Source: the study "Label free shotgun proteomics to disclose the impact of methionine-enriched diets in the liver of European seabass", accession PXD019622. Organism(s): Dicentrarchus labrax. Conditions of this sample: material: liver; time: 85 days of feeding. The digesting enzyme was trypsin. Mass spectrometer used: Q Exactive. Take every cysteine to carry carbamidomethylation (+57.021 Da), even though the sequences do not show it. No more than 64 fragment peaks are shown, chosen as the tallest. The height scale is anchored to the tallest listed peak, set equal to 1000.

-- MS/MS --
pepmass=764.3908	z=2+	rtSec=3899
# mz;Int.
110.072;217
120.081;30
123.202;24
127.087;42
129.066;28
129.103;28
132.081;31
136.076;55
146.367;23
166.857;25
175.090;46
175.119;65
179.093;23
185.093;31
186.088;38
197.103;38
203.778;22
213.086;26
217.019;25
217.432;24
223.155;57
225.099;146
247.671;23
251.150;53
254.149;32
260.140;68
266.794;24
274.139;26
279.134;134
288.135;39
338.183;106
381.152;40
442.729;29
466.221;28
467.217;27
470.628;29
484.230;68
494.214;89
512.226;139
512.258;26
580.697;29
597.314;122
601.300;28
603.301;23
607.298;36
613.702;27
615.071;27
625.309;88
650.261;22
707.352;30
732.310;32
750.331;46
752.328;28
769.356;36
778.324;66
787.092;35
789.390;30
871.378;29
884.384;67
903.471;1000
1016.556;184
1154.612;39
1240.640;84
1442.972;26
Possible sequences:
- TWSHLPVCTSALR [0.90]
Modifications: only the fixed ones
Elemental formula: C67H106N20O19S
Calculated mass: 1526.7664 Da
Precursor mass error: +0.4 ppm
Intensity explained: 64%
Backbone bonds with an ion: 5 of 12
Residues whose order the peaks leave open: T1-W2, S3-H4, P6-V7, C8-L12
Peak annotations:
903.471	y8
110.072	imm(H)
1016.556	y9
225.099	SH internal
512.226	b4
597.314	a5
338.183	SHL internal
494.214	b4-18
625.309	b5
1240.640	y11
484.230	a4
260.140	a2
175.119	y1
223.155	HL-28 internal
251.150	HL internal
288.135	b2
197.103	SH-28 internal
607.298	b5-18
707.352	y6
789.390	y7-17